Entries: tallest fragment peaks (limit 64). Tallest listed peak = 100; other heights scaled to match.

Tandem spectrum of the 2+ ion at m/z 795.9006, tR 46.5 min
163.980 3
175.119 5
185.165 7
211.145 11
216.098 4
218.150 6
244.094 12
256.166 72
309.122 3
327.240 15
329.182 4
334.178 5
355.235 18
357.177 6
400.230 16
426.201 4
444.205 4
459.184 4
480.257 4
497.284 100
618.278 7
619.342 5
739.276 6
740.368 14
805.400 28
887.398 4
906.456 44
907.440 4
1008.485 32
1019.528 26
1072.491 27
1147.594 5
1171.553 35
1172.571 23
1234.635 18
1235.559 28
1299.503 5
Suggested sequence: IDQSQLTGESQSVAK
Chance of being right: 99%
Not ruled out: none close
Molecular formula: C65H111N19O27
Error: -1.9 ppm
Bonds covered: 7 of 14
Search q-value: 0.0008
Source protein: P-type sodium-transporting ATPase4 (THAPSDRAFT_204, B8BRF4)
Residues: 185-199
Assignments: y(2) at 218.150, y(6) at 619.342, y(8) at 805.400, y(9) at 906.456, y(10) at 1019.528, y(11) at 1147.594, y(12) at 1234.635, b(3) at 357.177, b(4) at 444.205, b(4)-H2O at 426.201, a(3) at 329.182, int(DQSQ) at 459.184

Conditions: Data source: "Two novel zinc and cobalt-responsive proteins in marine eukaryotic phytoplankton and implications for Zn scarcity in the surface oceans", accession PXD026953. Sample conditions: organism: Thalassiosira pseudonana; strain: CCMP1335; material: whole cells; treatment: cobalt added (no zinc); time: log phase; medium: EDTA-buffered trace metal seawater medium. The enzyme used for digestion was trypsin. MS/MS acquired on Q Exactive.